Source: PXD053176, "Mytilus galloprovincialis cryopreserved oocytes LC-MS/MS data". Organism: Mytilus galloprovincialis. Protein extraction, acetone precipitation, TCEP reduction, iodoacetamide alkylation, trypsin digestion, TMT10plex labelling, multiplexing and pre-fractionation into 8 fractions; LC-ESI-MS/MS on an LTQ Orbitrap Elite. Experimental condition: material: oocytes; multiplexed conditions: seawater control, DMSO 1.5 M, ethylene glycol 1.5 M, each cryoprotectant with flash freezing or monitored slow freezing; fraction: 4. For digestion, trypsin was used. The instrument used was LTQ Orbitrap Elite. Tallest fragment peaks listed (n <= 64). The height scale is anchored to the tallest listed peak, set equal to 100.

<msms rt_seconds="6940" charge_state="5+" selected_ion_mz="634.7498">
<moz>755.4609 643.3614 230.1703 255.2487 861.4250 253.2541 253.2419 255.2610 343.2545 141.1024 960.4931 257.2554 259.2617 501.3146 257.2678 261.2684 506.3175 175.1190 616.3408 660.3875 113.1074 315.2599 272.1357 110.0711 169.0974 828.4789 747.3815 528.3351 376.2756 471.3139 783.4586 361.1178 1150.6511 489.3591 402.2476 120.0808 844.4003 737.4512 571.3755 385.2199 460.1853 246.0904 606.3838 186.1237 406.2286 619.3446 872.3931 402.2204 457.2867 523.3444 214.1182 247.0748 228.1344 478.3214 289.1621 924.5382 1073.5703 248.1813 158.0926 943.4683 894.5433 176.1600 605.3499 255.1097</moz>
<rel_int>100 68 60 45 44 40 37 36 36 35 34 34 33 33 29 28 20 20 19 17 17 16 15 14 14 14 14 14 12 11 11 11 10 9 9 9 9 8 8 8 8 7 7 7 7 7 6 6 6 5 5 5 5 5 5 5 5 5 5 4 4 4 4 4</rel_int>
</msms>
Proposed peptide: [TMT6plex]-GDYK[TMT6plex]VESLFTDDDK[TMT6plex]NEHLK[TMT6plex]
Match confidence: 90%
Lower-ranked matches: -
PTMs: a TMT 6/10/11-plex tag on the N-terminus, a TMT 6/10/11-plex tag on K4, a TMT 6/10/11-plex tag on K14 and a TMT 6/10/11-plex tag on K19
Formula: C130[13C]16H229N29[15N]4O44
Share of listed intensity explained: 21%
Observed mass: 3168.713 Da
Residues whose order the peaks leave open: G1-D2, Y3-E6, L8-N15, E16-H17
Fragment assignments:
* 110.07 = imm. H
* 120.08 = imm. F
* 230.17 = tag ion
* 376.28 = y1
* 402.22 = b2
* 489.36 = y2
* 619.34 = b7²⁺
* 737.45 = y4-H2O
* 755.46 = y4
* 1150.65 = b6